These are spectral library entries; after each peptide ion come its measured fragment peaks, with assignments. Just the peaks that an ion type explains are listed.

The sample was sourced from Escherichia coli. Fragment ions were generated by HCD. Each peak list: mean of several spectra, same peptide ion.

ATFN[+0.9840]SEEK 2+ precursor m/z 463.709
74.061 20 T immonium
84.045 13 E-H2O immonium
84.081 45 K-NH3 immonium
102.055 18 E immonium
120.081 100 F immonium
129.102 66 y1-H2O
130.087 12 y1-NH3
145.097 68 a2
147.113 25 y1
155.082 8 b2-H2O
173.092 46 b2
258.145 11 y2-H2O
276.155 17 y2
377.666 11 y6^2
387.194 11 y3-H2O
461.156 7 internal N[+0.9840]SEE
492.230 29 y4
607.257 69 y5
736.313 5 y6-H2O
754.326 49 y6
Assignment confidence: high

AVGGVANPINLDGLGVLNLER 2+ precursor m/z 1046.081
175.120 16 y1
183.151 7 internal PI-CO
211.145 5 internal PI
304.164 6 y2
417.249 5 y3
427.269 8 a6
455.265 11 b6
531.292 11 y4
541.313 4 a7
552.281 20 b7-NH3
553.292 10 b7-NH3 iso1
569.309 10 b7
644.378 16 y5
649.336 4 b8-NH3
743.446 4 y6
761.939 10 y14^2
762.438 11 y14^2 iso1
779.442 4 b9
800.470 26 y7
913.552 5 y8
970.569 54 y9
1085.604 32 y10
1198.693 20 y11
1312.733 35 y12
1425.816 9 y13
1505.844 7 y14-NH3
1522.875 100 y14
1636.915 23 y15
1637.915 25 y15 iso1
1707.950 19 y16
Assignment confidence: high

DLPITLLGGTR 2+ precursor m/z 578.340
175.120 6 y1
201.124 48 a2
229.119 9 b2
294.182 8 internal PIT-H2O
312.192 16 internal PIT
326.172 9 b3
333.189 5 y3
390.210 34 y4
455.278 17 y9-H2O^2
464.286 36 y9^2
503.294 30 y5
616.378 23 y6
717.426 100 y7
830.510 21 y8
927.563 40 y9
Assignment confidence: high

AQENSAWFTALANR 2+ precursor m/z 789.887
120.082 23 F immonium
159.092 23 W immonium
175.120 36 y1
183.078 39 b2-NH3
200.104 81 b2
202.084 8 internal NS
244.095 9 internal EN
258.110 11 internal QE
289.164 14 y2
312.121 7 b3-NH3
313.117 10 internal ENS-H2O
329.147 21 b3
331.126 7 internal ENS
360.201 32 y3
544.325 26 y5
645.372 54 y6
792.440 93 y7
978.521 100 y8
1049.558 47 y9
1136.592 38 y10
1250.635 39 y11
1361.669 7 y12-H2O
1362.663 12 y12-NH3
1379.677 46 y12
Assignment confidence: high

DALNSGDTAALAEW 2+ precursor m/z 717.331
102.055 13 E immonium
159.076 15 a2
159.092 36 W immonium
187.071 23 b2
205.097 100 y1
272.160 5 a3
300.155 13 b3
314.171 7 internal LAE
316.129 93 y2-H2O
334.139 12 y2
374.130 4 internal NSGD
385.208 4 internal ALAE
405.176 5 y3
414.198 5 b4
501.230 5 b5
774.325 4 b8
827.351 8 b9-H2O
828.339 8 b9-NH3
845.361 10 b9
898.388 12 b10-H2O
899.376 16 b10-NH3
916.398 24 b10
1029.482 5 b11
Assignment confidence: high